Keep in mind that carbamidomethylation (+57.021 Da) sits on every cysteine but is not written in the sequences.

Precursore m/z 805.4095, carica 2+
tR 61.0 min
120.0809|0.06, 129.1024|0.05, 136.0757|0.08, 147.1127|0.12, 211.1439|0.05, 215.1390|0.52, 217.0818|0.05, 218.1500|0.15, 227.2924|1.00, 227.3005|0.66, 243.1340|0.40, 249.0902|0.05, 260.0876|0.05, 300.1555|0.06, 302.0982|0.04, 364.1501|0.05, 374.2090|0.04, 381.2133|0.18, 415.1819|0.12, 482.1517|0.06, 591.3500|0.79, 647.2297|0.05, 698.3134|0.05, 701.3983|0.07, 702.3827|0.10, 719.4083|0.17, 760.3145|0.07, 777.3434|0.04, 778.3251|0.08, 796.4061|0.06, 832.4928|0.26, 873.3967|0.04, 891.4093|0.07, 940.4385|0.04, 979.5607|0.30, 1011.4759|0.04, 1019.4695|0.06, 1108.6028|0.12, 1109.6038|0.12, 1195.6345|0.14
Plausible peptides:
1) LEGDSEFLQPLYAK, probability 99%
Calculated mass: 1608.8035 Da | Precursor mass error: +0.6 ppm | Cleavages seen: 11 of 13 | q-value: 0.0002 | Protein match: Delta-sarcoglycan (SGCD, Q92629) | Protein's organism: Homo sapiens | Measured neutral mass: 1608.804 Da
Ion assignments:
imm F 120.0809
y1-H2O 129.1024
imm Y 136.0757
y1 147.1127
internal-PL 211.1439
a2 215.1390
internal-SE 217.0818
y2 218.1500
b2 243.1340
internal-GDS 260.0876
b3 300.1555
internal-EGD 302.0982
internal-SEF 364.1501
internal-PLY 374.2090
y3 381.2133
b4 415.1819
y5 591.3500
y6-NH3 702.3827
y6 719.4083
b7-H2O 760.3145
b7 778.3251
parent-H2O++ 796.4061
y7 832.4928
b8-H2O 873.3967
b8 891.4093
y8 979.5607
b9 1019.4695
y9 1108.6028
y9 isotope 1109.6038
y10 1195.6345

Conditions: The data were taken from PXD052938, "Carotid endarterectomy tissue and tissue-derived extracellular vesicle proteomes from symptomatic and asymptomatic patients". The origin of the sample is Homo sapiens. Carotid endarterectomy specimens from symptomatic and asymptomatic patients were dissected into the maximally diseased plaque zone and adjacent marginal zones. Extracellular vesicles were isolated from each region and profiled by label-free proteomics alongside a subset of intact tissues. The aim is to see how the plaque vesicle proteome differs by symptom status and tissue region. Digestion: trypsin. Fragmentation by HCD; spectra measured on Orbitrap Exploris 480.